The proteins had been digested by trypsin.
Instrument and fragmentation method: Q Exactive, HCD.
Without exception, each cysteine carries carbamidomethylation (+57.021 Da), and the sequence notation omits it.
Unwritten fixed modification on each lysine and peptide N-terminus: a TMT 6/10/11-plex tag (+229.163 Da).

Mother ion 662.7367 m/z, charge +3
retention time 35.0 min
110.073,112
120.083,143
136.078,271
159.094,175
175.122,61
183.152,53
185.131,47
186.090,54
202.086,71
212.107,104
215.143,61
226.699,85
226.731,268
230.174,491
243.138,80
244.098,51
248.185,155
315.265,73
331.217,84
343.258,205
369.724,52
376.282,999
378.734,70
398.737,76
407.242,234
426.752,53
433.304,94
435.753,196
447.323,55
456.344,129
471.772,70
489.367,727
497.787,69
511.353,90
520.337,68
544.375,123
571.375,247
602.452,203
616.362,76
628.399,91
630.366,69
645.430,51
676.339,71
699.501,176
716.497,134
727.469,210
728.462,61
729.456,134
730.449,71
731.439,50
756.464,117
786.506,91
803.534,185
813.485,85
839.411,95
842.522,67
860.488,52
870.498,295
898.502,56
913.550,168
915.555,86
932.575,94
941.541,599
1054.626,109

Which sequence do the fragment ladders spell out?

Precursor record: m/z 662.7367 | charge 3+ | neutral mass 1985.188 Da.

y series (read from the C-terminus; start 19.018, water plus a proton):
y1 376.282: +357.264 = K(+229.16)
y2 489.367: +113.085 = L/I
y3 602.452: +113.085 = L/I
y4 716.497: +114.045 = N
y5 803.534: +87.037 = S
y6 932.575: +129.041 = E
From the final y ion to the full peptide (MH+): 1053.62 = an unread stretch

b series, read from the N-terminus, beginning at a proton (1.007):
b1 343.258: +342.251 = L/I with the terminal +229.16
b2 456.344: +113.086 = L/I
b3 571.375: +115.031 = D
b4 628.399: +57.024 = G
b5 756.464: +128.065 = Q
b6 813.485: +57.021 = G
b7 870.498: +57.013 = G
b8 941.541: +71.043 = A
b9 1054.626: +113.085 = L/I

Record: peptide LIDGQGGALESNLIK, matched; mass 1985.156 Da, calculated. Telling L from I takes more than these masses.

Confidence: secure
Annotation: 185.131 AL internal, 186.090 GQ internal, 202.086 SN internal, 215.143 LE-CO internal, 230.174 intact tag, 243.138 LE internal, 315.265 a1, 343.258 b1, 376.282 y1, 456.344 b2, 489.367 y2, 571.375 b3, 602.452 y3, 628.399 b4, 716.497 y4, 728.462 a5, 756.464 b5, 786.506 y5-NH3, 803.534 y5, 813.485 b6, 870.498 b7, 913.550 a8, 915.555 y6-NH3, 932.575 y6, 941.541 b8, 1054.626 b9